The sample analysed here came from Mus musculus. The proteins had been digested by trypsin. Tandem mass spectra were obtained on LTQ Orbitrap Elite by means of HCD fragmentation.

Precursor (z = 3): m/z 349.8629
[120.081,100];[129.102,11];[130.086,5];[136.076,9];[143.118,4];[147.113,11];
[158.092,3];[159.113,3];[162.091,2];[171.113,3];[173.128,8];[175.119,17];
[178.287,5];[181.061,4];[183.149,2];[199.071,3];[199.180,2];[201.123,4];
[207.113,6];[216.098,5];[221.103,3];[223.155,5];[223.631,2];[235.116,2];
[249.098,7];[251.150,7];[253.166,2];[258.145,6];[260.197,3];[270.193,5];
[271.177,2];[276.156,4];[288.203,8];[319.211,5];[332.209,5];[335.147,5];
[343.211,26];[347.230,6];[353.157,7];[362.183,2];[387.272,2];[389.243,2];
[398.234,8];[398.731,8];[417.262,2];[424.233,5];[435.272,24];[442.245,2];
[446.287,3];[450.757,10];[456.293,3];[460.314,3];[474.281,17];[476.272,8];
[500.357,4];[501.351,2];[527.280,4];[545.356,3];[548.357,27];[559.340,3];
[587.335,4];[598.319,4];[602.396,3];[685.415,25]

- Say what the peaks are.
  F immonium = 120.081, y4+ = 548.357, y5++ = 343.211, y5+ = 685.415, y3+ = 435.272, y1+ = 175.119, y7++ = 450.757, y6-NH3++ = 398.731, y2+ = 288.203, internal-SQH = 353.157, internal-HL = 251.150, a2+ = 207.113, y2-H2O+ = 270.193, internal-SQH-H2O = 335.147, internal-SQ = 216.098, internal-HL-CO = 223.155, y1-NH3+ = 158.092, y3-H2O+ = 417.262, y2-NH3+ = 271.177, y7-NH3++ = 442.245

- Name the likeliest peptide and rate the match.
  FSQHLFLR
Posterior probability: 99%
Competing matches: n/a

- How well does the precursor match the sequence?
  The mass error is +0.7 ppm, as the calculated m/z is 349.8627.

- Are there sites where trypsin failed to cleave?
  No site was missed.